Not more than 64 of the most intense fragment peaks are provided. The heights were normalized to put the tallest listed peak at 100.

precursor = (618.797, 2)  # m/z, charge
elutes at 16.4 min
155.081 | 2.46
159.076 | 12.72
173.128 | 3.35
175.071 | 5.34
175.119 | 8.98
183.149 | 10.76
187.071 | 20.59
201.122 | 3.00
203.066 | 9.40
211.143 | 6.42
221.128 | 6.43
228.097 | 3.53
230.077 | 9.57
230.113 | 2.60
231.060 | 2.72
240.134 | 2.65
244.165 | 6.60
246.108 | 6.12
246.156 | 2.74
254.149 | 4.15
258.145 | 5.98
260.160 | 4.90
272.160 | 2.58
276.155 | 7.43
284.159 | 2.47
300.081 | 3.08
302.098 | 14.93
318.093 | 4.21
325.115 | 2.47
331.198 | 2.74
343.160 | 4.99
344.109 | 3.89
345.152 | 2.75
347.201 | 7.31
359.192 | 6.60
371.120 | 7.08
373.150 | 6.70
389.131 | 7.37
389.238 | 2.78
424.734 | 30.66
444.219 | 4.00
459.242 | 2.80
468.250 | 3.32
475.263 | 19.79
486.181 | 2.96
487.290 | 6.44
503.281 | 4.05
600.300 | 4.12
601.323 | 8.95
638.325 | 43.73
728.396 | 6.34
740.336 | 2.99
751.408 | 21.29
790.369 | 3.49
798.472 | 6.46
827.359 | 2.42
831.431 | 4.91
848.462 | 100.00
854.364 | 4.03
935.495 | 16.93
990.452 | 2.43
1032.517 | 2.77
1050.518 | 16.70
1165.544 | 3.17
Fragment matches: 159.08 (a2); 175.07 (internal DS-CO); 175.12 (y1); 183.15 (internal PL-CO); 187.07 (b2); 203.07 (internal DS); 211.14 (internal PL); 230.11 (internal QT); 231.06 (internal DD); 246.16 (y2); 300.08 (internal DDS-H2O); 302.10 (b3); 318.09 (internal DDS); 347.20 (y3); 371.12 (b4-H2O); 389.13 (b4); 424.73 (y7^2+); 459.24 (y8-H2O^2+); 468.25 (y8^2+); 475.26 (y4); 486.18 (b5); 638.33 (y5); 751.41 (y6); 831.43 (y7-NH3); 848.46 (y7); 935.50 (y8); 1032.52 (y9-H2O); 1050.52 (y9); 1165.54 (y10)
Leading candidate: ADDSPLYQTAR
Probability correct: 0.99
Molecular formula: C52H81N15O20; Theoretical neutral mass: 1235.5782 Da; Explained intensity: 71%; Precursor neutral mass: 1235.579 Da; Order not fixed by the main ion series: none

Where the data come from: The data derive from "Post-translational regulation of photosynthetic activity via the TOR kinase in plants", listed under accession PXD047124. Material from Nicotiana benthamiana was analysed. The study asks how TOR kinase regulates the chloroplast ppGpp synthase RSH3. Proteomic runs in Nicotiana benthamiana leaves test proximity labelling of proteins by TurboID-LST8 against a TurboID-YFP control (with or without co-expressed RSH3-GFP, 30 min or 2 h biotin). They also map phosphosites on immunoprecipitated RSH3 N-terminal region-GFP after TOR inhibition with AZD-8055 or a mock control. Sample details: material: leaf; treatment: biotin labelling; extract: streptavidin enrichment of biotinylated proteins. The protease used was trypsin. Precursors were fragmented using HCD; instrument: Q Exactive.